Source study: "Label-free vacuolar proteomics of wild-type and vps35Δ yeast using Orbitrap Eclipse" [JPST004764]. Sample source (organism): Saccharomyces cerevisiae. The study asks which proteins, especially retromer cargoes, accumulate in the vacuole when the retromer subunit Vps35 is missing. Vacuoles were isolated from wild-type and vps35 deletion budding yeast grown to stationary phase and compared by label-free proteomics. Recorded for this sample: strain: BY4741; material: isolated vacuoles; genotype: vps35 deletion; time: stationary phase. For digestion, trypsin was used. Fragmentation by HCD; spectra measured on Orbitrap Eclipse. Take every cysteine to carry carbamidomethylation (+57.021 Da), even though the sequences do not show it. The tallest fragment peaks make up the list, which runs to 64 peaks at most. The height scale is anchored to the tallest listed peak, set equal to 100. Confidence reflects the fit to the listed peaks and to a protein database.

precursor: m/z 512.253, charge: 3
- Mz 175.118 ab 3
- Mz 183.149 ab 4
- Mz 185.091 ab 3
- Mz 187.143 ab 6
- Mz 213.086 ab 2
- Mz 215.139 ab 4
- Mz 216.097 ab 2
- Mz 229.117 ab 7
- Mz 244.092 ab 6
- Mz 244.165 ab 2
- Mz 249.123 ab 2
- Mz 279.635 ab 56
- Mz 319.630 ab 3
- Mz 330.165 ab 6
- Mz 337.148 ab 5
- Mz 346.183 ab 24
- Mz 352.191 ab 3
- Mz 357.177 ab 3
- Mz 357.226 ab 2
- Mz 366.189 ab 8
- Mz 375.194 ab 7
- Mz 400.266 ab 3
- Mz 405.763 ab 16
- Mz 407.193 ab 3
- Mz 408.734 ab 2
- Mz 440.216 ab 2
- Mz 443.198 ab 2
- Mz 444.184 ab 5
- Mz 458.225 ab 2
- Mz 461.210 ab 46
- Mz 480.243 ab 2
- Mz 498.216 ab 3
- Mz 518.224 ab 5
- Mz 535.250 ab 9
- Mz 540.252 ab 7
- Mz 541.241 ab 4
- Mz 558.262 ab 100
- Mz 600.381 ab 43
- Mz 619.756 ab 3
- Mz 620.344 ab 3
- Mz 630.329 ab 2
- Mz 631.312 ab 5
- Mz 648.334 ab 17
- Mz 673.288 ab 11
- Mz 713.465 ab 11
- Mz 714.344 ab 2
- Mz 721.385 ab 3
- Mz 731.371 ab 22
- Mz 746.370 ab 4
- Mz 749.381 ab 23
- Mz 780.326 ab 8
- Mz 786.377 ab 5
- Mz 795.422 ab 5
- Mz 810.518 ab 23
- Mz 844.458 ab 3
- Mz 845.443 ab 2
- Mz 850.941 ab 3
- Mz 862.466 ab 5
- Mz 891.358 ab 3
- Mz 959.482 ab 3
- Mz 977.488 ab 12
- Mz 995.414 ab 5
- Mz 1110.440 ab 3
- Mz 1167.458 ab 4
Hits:
* KYDQLTIDPN[Deamidated]GNR | very strong
Modified residues: deamidation on N10 | Calculated monoisotopic mass: 1533.7423 Da | Matched intensity: 71% | Bonds covered: 9 of 12 | Organism: Saccharomyces cerevisiae | Observed mass: 1533.737 Da | Order taken from the database: K1-D3, G11-N12
Matched peaks:
y1: 175.118
internal DP-CO: 185.091
internal LT-CO: 187.143
internal DP: 213.086
internal LT: 215.139
internal DQ-CO: 216.097
internal ID: 229.117
internal DQ: 244.092
y5++: 279.635
internal TID: 330.165
y6++: 337.148
y3: 346.183
internal DQL: 357.177
b6-H2O++: 366.189
b6++: 375.194
b3: 407.193
y4-H2O: 443.198
y4-NH3: 444.184
internal DQLT: 458.225
y4: 461.210
b8-H2O++: 480.243
b4-NH3: 518.224
b4: 535.250
y5: 558.262
b5-H2O: 630.329
b5-NH3: 631.312
b5: 648.334
y6: 673.288
a6: 721.385
b6-H2O: 731.371
b6: 749.381
y7: 786.377
b7-H2O: 844.458
b7-NH3: 845.443
b7: 862.466
b8-H2O: 959.482
b8: 977.488